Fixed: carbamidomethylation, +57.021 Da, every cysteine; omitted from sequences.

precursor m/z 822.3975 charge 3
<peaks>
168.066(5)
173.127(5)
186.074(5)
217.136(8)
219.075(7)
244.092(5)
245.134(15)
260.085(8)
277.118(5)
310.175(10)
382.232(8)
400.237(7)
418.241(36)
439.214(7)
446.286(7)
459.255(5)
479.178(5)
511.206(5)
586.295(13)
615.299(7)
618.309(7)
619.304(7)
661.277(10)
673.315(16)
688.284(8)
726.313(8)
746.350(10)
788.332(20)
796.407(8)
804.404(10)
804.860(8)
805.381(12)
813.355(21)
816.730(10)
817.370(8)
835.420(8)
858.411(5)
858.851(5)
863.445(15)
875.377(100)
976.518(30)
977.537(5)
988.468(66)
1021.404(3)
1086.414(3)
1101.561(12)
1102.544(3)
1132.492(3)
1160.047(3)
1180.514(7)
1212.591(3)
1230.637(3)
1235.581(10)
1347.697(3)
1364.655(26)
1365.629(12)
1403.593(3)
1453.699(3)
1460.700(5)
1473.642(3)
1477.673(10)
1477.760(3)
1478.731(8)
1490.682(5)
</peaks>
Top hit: MLVYQDLISGDELLSDSFEYK
Confidence in the match: 99%
Elemental formula: C111H169N23O38S
Error: -0.5 ppm
Explained intensity: 55%
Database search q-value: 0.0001
Measured neutral mass: 2464.171 Da
Residues whose order the peaks leave open: M1-L2, V3-D6, S9-D11, Y20-K21
Annotated peaks:
  875.377 y7
  988.468 y8
  976.518 b8
  1364.655 b12
  788.332 y6
  673.315 y5
  245.134 b2
  863.445 b7
  586.295 y4
  1101.561 y9
  310.175 y2
  816.730 precursor-NH3^3
  1235.581 b11
  217.136 a2
  439.214 y3
  244.092 int. QD
  277.118 int. FE
  479.178 int. DSFE
  858.411 y15^2
  1460.700 b13-NH3
  1102.544 b10-H2O
  1212.591 y10-H2O

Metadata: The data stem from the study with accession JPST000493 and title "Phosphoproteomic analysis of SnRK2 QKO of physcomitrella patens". The sample: organism: Physcomitrella patens. Digestion protease: trypsin. The instrument in this experiment was TripleTOF 5600.